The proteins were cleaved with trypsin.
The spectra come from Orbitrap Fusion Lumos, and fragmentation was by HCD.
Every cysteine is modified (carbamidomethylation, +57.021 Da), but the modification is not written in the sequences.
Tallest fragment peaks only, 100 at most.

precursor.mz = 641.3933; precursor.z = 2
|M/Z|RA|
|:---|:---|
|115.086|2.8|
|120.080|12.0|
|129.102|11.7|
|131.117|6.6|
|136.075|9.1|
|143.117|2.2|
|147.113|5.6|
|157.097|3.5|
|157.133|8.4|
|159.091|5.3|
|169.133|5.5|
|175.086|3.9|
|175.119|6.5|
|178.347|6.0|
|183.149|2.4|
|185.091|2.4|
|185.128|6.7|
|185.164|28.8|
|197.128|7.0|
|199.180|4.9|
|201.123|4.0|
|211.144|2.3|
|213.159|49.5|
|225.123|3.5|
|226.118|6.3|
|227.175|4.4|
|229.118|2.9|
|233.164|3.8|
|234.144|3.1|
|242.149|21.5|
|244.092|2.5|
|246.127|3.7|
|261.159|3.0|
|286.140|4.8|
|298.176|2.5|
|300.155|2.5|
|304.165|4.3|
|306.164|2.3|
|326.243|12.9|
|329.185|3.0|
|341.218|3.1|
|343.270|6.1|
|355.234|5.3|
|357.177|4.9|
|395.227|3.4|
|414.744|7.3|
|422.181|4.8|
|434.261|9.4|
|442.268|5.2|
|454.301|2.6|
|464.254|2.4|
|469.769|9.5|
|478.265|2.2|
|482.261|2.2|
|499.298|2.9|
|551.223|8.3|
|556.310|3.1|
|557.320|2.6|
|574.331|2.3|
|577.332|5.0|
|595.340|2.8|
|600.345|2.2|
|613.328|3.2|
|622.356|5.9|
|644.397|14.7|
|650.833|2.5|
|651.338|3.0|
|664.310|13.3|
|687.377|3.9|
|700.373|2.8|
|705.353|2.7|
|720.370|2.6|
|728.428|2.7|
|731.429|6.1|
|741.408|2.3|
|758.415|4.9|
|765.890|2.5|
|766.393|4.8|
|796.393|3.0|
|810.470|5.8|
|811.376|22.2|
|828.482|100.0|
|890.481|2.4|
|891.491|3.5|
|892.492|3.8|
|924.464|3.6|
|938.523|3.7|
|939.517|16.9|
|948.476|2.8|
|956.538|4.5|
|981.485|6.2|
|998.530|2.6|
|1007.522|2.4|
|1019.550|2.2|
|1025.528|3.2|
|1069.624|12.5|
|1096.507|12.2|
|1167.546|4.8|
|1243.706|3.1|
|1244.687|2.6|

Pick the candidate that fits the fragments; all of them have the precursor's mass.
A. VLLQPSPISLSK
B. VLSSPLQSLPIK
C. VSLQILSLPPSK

Choice A, VLLQPSPISLSK. Matched b and y ion counts: 12 for A, 3 for B and 2 for C.

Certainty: 0.99
Explained peaks: y1 (147.113), y2 (234.144), y4 (434.261), y6 (644.397), y7 (731.429), y8 (828.482), y8 2+ (414.744), y9 (956.538), y10 (1069.624), b2 (213.159), b3 (326.243), b4 (454.301), y1-H2O (129.102), y8-H2O (810.470), y9-H2O (938.523), y9-NH3 (939.517), y9-H2O 2+ (469.769), a2 (185.164), int PS-CO (157.097), int PI-CO (183.149), int PS (185.091), int LL-CO (199.180), int IS (201.123), int PI (211.144), int QP (226.118), int LL (227.175), int LQ (242.149), int SPI (298.176), int LLQ (355.234), int PSPI (395.227), int PSPIS (482.261), int PSPISL (595.340)
Another precursor seems to contribute: LADGLFLESCR, 2+, precursor 640.82. Ions: y1 (175.119), b2 (185.128), b3 (300.155), b4 (357.177), y3 (422.181), y4 (551.223), y5 (664.310), y6 (811.376), y7 (924.464), y8 (981.485), y9 (1096.507), y10 (1167.546)